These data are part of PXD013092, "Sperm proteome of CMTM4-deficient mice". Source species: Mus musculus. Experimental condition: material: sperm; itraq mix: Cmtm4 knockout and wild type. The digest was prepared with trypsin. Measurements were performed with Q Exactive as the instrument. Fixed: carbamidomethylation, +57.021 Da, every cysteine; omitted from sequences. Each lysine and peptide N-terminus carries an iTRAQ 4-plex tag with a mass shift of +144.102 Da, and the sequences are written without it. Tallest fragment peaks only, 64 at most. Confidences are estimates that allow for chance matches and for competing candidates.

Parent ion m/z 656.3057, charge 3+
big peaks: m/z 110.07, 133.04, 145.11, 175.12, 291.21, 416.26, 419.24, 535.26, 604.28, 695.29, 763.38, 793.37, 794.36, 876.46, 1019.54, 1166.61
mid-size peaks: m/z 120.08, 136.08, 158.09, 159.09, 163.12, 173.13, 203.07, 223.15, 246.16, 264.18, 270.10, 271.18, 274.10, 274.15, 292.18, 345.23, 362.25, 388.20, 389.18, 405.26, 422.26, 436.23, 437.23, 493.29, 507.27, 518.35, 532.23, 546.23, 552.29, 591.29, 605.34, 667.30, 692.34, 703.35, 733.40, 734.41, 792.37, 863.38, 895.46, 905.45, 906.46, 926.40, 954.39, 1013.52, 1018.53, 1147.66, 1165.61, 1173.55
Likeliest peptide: ENFCVCHLATGDMLR
Confidence in the match: almost certain, 99%
Alternative assignments: none
Monoisotopic mass: 1965.8981 Da | Intensity explained: 53% | Bond coverage: 12 of 14 | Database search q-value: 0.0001 | Protein match: Adenylate kinase 2, mitochondrial (Ak2, Q9WTP6) | Neutral mass: 1965.895 Da | Specificity: one end was not made by the enzyme
What each peak is: imm(H) at 110.07, y7 at 763.38, y1 at 175.12, b4 at 695.29, y8 at 876.46, y3 at 419.24, b5 at 794.36, whole tag at 145.11, b3 at 535.26, imm(C(cam)) at 133.04, imm(F) at 120.08, y6 at 692.34, b6 at 954.39, y9^2 at 507.27, b1 at 274.15, a4 at 667.30, b2 at 388.20, y9 at 1013.52, y1-NH3 at 158.09, a1 at 246.16, a6 at 926.40, y5 at 591.29, b7^2 at 546.23, TGD internal at 274.10, y10 at 1173.55, y2-NH3 at 271.18